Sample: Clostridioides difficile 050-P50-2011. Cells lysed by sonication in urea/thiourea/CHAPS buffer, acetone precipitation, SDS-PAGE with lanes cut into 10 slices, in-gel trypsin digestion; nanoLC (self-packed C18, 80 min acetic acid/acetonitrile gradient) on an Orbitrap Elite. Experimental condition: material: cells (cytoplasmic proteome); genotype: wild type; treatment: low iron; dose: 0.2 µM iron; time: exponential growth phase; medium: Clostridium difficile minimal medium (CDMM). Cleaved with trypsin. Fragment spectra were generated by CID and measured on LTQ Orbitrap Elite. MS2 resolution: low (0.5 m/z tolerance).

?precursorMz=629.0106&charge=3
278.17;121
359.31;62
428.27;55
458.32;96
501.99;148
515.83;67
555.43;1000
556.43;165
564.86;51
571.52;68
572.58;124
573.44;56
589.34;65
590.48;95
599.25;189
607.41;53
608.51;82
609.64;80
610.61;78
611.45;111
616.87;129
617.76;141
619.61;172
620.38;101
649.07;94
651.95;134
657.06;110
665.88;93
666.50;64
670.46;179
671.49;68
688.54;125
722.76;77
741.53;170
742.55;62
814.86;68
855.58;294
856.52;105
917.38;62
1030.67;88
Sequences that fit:
* EKIAFVGDGINDAPVLAR	0.99
Chemical formula: C84H137N23O26 | Calculated monoisotopic mass: 1884.0105 Da | Intensity explained: 65% | Bond coverage: 9 of 17 | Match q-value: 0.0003 | Stretches of unproven order: E1-K2, I3-A4, G7-I10, D12-A13, L16-R18
What each peak is: y5 (555.43), y8 (855.58), y12^2+ (599.25), b6-H2O (670.46), y7 (741.53), y5 isotope (556.43), b6 (688.54), b13-H2O^2+ (657.06), y8 isotope (856.52), y4 (458.32), y12-H2O^2+ (590.48), y13^2+ (649.07), b13^2+ (665.88), b10 (1030.67), y6-H2O (608.51), y14^2+ (722.76), y16^2+ (814.86), b10^2+ (515.83), b5 (589.34), y7 isotope (742.55), y3 (359.31), y8^2+ (428.27)